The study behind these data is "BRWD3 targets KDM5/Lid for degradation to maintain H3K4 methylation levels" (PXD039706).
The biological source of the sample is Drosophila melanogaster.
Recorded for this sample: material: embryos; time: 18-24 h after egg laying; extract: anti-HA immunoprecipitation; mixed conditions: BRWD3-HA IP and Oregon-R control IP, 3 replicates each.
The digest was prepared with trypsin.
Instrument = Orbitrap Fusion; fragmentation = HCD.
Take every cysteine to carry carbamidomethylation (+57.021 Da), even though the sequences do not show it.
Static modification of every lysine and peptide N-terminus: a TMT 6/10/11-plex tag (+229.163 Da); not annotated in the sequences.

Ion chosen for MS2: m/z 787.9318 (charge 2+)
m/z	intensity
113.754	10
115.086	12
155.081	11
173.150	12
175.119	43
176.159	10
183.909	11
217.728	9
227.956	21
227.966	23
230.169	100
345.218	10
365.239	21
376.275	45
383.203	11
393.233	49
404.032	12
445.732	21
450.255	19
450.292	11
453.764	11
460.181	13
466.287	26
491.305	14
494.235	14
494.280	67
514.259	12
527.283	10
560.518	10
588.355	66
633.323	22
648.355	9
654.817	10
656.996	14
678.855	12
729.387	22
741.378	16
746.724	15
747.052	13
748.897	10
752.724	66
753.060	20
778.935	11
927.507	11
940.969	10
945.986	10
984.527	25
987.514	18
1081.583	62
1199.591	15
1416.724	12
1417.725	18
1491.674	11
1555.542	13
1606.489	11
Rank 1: YTPGPNQPDK (confidence 99%)
PTMs: only the fixed ones | Elemental formula: C65[13C]8H113N15[15N]2O21 | Bonds covered: 7 of 9 | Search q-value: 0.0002 | Protein: Protein ROP (Rop, Q07327) | Protein positions: 277-286 | Protein's organism: Drosophila melanogaster | Residues the ladder does not order: P5-Q7
Fragment assignments: 230.169 = cleaved tag; 365.239 = a1; 376.275 = y1; 393.233 = b1; 466.287 = a2; 491.305 = y2; 494.235 = int. PGPNQ; 494.280 = b2; 588.355 = y3; 648.355 = b4; 927.507 = y6; 984.527 = y7; 987.514 = b7; 1081.583 = y8; 1199.591 = b9